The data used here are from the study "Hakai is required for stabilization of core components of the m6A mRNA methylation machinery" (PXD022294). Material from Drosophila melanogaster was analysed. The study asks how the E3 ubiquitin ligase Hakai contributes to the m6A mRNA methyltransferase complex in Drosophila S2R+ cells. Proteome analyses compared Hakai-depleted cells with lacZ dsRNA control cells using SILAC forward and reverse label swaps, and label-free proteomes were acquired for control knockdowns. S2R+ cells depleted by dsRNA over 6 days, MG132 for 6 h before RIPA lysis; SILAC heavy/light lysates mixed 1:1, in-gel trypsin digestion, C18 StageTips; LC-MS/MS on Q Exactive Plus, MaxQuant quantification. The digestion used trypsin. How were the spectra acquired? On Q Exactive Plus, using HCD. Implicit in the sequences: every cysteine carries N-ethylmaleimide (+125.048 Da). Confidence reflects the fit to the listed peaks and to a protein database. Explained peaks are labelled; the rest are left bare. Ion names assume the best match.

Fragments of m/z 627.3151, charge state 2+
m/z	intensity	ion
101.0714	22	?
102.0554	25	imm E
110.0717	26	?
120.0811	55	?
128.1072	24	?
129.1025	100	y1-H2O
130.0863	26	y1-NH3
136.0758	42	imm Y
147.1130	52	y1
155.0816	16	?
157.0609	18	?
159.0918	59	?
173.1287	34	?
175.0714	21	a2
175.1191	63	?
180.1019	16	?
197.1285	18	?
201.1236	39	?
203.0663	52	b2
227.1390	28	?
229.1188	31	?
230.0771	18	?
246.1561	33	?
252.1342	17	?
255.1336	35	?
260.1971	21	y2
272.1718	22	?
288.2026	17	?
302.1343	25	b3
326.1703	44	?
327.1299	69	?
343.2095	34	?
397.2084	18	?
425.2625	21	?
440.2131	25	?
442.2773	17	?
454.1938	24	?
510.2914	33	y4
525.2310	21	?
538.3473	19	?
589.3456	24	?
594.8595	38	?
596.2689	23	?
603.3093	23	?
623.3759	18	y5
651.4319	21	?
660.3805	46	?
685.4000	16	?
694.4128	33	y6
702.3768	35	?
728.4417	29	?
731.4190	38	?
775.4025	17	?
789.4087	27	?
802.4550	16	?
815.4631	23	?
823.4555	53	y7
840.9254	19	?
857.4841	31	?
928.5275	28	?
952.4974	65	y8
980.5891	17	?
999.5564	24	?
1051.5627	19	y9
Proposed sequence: SDVEEALSYLK
P(correct): 99%
Also possible: -
Theoretical neutral mass: 1252.6187 Da; Precursor error: -2.4 ppm; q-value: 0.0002; Taxon: Drosophila melanogaster; Order not fixed by the main ion series: S1-D2, S8-Y9